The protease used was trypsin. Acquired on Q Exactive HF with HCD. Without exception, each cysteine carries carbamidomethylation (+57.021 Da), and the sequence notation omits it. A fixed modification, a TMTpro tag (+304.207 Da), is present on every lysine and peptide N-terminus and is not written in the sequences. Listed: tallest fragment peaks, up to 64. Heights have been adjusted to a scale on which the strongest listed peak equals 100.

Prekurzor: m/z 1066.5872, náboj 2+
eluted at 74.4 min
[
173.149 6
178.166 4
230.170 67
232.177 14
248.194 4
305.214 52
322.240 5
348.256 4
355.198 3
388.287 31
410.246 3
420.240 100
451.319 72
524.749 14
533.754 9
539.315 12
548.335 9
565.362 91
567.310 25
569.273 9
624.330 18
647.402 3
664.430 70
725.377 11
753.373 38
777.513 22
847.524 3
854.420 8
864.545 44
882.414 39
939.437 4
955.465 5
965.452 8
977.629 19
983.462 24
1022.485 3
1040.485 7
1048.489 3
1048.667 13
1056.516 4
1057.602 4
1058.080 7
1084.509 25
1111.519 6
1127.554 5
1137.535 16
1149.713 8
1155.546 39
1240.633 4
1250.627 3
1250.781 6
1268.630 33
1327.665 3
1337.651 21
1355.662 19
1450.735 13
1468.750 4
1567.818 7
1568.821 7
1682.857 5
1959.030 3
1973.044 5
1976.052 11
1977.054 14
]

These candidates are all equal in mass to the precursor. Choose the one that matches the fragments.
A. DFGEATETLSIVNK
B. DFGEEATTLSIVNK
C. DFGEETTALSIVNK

C; DFGEETTALSIVNK.

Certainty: very high
Ions assigned: 305.214 [intact tag]; 420.240 [b1+]; 451.319 [y1+]; 539.315 [a2+]; 548.335 [y2-NH3+]; 565.362 [y2+]; 567.310 [b2+]; 624.330 [b3+]; 647.402 [y3-NH3+]; 664.430 [y3+]; 725.377 [a4+]; 753.373 [b4+]; 777.513 [y4+]; 847.524 [y5-NH3+]; 854.420 [a5+]; 864.545 [y5+]; 882.414 [b5+]; 955.465 [a6+]; 965.452 [b6-H2O+]; 977.629 [y6+]; 983.462 [b6+]; 1048.667 [y7+]; 1056.516 [a7+]; 1058.080 [precursor-NH3++]; 1084.509 [b7+]; 1127.554 [a8+]; 1137.535 [b8-H2O+]; 1149.713 [y8+]; 1155.546 [b8+]; 1240.633 [a9+]; 1250.627 [b9-H2O+]; 1268.630 [b9+]; 1327.665 [a10+]; 1337.651 [b10-H2O+]; 1355.662 [b10+]; 1450.735 [b11-H2O+]; 1468.750 [b11+]; 1567.818 [b12+]; 1568.821 [b12+ isotope]